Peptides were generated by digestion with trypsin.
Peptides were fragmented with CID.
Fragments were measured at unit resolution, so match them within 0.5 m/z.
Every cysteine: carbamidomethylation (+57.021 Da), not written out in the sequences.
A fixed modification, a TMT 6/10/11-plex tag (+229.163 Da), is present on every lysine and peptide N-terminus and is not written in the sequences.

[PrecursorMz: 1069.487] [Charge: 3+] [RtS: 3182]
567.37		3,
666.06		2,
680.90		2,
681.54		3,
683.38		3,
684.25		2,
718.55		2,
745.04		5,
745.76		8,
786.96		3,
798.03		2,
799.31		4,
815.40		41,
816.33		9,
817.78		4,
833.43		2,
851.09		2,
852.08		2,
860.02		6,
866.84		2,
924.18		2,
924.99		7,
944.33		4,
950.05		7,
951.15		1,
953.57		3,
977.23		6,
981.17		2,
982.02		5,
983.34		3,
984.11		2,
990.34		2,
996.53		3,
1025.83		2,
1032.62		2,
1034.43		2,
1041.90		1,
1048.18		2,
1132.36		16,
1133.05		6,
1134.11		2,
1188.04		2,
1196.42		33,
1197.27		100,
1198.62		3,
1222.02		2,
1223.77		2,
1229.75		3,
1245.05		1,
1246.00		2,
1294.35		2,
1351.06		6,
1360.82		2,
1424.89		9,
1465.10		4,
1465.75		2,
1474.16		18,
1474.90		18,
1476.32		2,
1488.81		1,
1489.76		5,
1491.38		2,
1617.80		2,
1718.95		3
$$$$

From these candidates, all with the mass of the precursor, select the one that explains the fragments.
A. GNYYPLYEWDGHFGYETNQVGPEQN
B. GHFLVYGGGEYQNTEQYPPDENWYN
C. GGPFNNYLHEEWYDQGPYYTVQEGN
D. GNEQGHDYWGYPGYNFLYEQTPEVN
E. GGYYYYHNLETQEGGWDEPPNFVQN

Pick E, GGYYYYHNLETQEGGWDEPPNFVQN.

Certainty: very strong, 99%
What each peak is:
815.40: y7
1196.42: b18(2+)
1474.16: b23(2+)
1132.36: b17(2+)
816.33: y7 iso1
745.76: b10(2+)
860.02: b12(2+)
1489.76: b10
1718.95: b12
996.53: b6
567.37: b7(2+)
1360.82: b9
718.55: y6